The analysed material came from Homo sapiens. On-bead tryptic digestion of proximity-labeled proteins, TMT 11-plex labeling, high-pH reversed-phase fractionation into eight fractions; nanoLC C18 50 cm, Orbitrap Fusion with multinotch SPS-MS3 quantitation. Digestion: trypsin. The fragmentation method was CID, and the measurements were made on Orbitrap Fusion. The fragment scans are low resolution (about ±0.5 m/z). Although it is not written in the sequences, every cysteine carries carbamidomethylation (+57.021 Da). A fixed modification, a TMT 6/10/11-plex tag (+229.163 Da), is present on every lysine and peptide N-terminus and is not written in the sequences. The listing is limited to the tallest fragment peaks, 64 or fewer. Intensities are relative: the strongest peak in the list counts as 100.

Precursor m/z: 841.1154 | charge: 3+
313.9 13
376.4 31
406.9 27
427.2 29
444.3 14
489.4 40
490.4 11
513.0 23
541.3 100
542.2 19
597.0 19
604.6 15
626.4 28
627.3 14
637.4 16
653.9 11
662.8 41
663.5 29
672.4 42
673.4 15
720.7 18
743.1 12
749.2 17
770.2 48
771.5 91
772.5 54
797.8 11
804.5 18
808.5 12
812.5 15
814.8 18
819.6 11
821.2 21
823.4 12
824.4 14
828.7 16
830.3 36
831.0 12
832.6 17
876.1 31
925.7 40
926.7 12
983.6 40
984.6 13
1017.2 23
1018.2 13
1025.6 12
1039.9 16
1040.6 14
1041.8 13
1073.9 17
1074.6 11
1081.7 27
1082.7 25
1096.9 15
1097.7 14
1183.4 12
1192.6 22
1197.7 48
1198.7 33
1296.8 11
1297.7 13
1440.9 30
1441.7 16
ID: unknown
Observed mass: 2520.324 Da